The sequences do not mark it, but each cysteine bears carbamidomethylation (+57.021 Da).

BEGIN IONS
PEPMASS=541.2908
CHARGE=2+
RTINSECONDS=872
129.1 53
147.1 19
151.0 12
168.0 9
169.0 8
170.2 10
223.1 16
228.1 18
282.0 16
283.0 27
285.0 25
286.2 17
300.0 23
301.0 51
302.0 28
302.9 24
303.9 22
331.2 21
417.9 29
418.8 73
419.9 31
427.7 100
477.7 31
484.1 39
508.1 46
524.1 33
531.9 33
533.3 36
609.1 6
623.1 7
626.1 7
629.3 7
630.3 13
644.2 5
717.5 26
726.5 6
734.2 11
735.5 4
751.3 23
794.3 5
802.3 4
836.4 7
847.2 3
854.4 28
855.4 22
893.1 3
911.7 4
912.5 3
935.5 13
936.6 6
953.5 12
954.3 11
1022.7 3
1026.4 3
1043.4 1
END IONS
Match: KVHSQGNPSK
Match confidence: 0.99
Modifications: none; Molecular formula: C45H76N16O15; Precursor mass error: -0.5 ppm; Cleavages seen: 6 of 9; Protein: Biorientation of chromosomes in cell division protein 1-like 1 (Bod1l, E9Q6J5); Position in protein: 1201-1210; Measured neutral mass: 1080.567 Da; Stretches of unproven order: Q5-N7, P8-S9
Marked peaks:
ion	m/z
y1	147.1
y3	331.2
y6	630.3
y7	717.5
y8	854.4
y8++	427.7
y9	953.5
y9++	477.7
b2	228.1
b7	751.3
b9	935.5
y1-H2O	129.1
y8-H2O	836.4
y8-H2O++	418.8
precursor-H2O++	531.9
precursor-NH3++	533.3
b9 isotope	936.6

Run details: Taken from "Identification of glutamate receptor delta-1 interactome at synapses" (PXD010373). Taxon: Mus musculus. The sample: strain: Swiss; material: brain synaptic membrane fraction; time: postnatal day 15; extract: immunoprecipitation, on-bead tryptic digest. Proteolysis was carried out with trypsin. Fragmentation: HCD; instrument: Orbitrap Fusion Lumos. Expect fragment mass errors of up to 0.5 m/z.